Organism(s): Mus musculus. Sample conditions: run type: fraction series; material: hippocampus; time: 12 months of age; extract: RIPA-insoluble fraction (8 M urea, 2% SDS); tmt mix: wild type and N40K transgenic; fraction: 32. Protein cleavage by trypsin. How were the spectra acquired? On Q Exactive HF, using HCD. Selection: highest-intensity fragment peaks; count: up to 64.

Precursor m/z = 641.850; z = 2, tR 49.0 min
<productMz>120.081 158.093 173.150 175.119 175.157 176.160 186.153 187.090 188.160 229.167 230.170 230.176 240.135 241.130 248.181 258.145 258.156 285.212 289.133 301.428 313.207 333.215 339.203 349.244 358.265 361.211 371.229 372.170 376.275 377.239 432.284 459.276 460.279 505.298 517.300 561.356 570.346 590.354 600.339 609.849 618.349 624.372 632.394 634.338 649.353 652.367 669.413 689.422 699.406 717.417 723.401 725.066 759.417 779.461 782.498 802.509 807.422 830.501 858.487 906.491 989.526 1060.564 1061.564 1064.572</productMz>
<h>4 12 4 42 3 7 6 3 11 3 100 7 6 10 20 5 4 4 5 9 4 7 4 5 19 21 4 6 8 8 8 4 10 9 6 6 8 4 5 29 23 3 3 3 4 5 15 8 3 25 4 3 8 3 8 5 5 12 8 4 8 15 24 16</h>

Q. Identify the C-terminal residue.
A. Arginine [R].

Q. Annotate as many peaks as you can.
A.
ion	m/z
cleaved tag	230.17
y1	175.12
p-CH4SO^2	609.85
b5	717.42
b4	618.35
b1	361.21
b6	830.50
y1-NH3	158.09
b2	460.28
a5	689.42
y7-CH4SO	759.42
a2	432.28
y8-CH4SO	858.49
a1	333.22
b3	517.30
internal VGT-H2O	240.14
a6	802.51
y2-NH3	289.13
internal VGT	258.15
b4-H2O	600.34
a4	590.35
internal GTVI	371.23
b5-H2O	699.41

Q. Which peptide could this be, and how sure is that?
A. {"(tmt)-MVGTVIM(ox)MR": "90%", "(tmt)-MVGTVIMM(ox)R": "5%"}
Too few site-determining ions to place the modification firmly.
Looks chimeric with: (tmt)-FQFANAK(tmt) [z=2] - y1 376.28, b2 505.30, y3 561.36, y4 632.39, b3 652.37, b4 723.40, y5 779.46